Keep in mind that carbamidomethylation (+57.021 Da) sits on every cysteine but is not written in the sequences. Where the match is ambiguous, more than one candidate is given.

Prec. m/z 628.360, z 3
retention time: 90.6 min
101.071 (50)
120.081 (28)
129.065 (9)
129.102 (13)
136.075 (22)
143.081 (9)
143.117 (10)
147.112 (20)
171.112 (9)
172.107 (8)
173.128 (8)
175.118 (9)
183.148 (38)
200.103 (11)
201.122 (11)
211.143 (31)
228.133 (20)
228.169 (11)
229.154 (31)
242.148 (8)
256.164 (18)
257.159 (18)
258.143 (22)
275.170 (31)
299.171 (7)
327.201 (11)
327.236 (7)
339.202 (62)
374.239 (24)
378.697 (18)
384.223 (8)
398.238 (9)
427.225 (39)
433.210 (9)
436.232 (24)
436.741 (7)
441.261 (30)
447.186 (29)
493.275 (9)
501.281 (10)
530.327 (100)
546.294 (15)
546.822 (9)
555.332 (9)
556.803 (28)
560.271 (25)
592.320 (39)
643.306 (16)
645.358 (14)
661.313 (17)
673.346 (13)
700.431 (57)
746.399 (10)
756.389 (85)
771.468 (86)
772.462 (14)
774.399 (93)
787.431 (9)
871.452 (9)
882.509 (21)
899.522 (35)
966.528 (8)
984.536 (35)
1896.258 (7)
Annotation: 101.071 imm. Q, 129.102 y1-H2O, 136.075 imm. Y, 143.081 internal AA, 143.117 internal AV-CO, 147.112 y1, 171.112 internal AV, 172.107 internal QA-CO, 183.148 a2, 200.103 internal QA, 211.143 b2, 228.133 internal VQ, 242.148 internal LQ, 256.164 internal VGV, 257.159 y2-H2O, 258.143 y2-NH3, 275.170 y2, 299.171 internal AAVG, 327.201 internal VVQ, 339.202 internal PLQ, 374.239 y3, 384.223 internal LQAA, 447.186 internal PYAD, 530.327 y5, 546.822 y11-NH3²⁺, 555.332 y11²⁺, 560.271 b5, 645.358 a6, 661.313 internal PYADLT, 673.346 b6, 700.431 y7, 746.399 a7, 756.389 b7-H2O, 771.468 y8, 774.399 b7, 871.452 b8, 899.522 y9, 966.528 b9-H2O, 984.536 b9
Likeliest peptide: LPYADLTPLQAAVGVVQK
Estimated confidence: very high
Mods: none
Formula: C87H143N21O25
Monoisotopic mass: 1882.0564 Da
Bonds covered: 12 of 17
Source protein: non-specific serine/threonine protein kinase (AXG93_163s1400, A0A176VD59)
Organism: Marchantia polymorpha

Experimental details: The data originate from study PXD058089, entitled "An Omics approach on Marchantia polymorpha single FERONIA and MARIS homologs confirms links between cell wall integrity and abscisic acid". The sample is from Marchantia polymorpha. Experimental condition: run type: fraction series; material: thallus with rhizoids; pooled conditions: Tak-1, Tak-2, Mpfer-1, Mpmri-1; extract: strong cation exchange fractionation; fraction: SCX fraction 5. Peptides were generated by digestion with trypsin. The measurements used Q Exactive Plus as the mass spectrometer and HCD for fragmentation.